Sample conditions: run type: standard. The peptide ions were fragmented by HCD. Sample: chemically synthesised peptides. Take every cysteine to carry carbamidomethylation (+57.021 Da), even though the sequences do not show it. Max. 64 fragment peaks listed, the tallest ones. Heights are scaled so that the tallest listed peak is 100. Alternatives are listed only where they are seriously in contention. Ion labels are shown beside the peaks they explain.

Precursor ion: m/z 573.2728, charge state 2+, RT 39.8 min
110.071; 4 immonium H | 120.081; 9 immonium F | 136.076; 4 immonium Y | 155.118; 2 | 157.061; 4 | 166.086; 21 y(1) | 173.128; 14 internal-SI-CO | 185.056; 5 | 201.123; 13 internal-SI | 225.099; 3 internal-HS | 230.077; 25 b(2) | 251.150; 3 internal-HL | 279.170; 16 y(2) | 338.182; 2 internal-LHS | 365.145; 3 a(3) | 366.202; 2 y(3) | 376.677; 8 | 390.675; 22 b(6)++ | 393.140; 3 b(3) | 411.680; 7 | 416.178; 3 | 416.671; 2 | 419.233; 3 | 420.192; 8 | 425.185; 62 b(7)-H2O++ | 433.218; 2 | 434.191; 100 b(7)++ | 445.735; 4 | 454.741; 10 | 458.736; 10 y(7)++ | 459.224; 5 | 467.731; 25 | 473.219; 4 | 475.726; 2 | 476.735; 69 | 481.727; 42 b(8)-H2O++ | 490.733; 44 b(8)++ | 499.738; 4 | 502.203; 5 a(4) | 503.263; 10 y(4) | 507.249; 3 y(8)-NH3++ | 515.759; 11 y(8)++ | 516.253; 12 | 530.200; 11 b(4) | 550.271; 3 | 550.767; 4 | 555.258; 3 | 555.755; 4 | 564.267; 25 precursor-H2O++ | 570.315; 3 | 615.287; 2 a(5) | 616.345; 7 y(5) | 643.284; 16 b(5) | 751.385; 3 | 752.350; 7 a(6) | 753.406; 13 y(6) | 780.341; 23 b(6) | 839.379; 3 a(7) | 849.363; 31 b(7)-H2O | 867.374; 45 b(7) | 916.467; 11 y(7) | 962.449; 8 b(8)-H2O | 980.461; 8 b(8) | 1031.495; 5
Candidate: DNYHLHSIF 0.99
Mods: none; Backbone bonds with an ion: 8 of 8; Observed mass: 1144.531 Da; Order taken from the database: none